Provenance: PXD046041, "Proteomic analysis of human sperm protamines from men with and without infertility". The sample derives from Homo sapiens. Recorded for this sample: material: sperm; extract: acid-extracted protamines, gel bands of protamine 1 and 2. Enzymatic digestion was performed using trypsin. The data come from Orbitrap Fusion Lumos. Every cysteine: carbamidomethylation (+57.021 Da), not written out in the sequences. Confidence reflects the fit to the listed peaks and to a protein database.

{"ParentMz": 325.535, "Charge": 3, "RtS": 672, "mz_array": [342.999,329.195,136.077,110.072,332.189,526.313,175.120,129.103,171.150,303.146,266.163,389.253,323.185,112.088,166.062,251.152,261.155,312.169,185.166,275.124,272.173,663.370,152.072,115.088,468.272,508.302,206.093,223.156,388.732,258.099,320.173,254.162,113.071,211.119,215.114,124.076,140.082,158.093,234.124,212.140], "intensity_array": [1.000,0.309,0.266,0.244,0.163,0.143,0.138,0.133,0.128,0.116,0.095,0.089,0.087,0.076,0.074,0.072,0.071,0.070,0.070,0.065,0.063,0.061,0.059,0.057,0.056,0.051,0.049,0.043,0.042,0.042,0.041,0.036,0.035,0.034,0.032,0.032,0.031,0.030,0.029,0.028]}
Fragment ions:
- 110.072: immonium H
- 332.189: y6^2
- 526.313: y5
- 129.103: y1-H2O
- 171.150: a2
- 389.253: y4
- 323.185: internal HKG
- 261.155: y3
- 663.370: y6
- 388.732: y7^2
Sequence: VVIHHKGGK
Certainty: high
Other possibilities: none close
Backbone bonds with an ion: 5 of 8 | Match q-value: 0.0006 | From protein: Semenogelin-1 (SEMG1, P04279) | Protein positions: 126-134 | Organism: Homo sapiens | Precursor neutral mass: 973.583 Da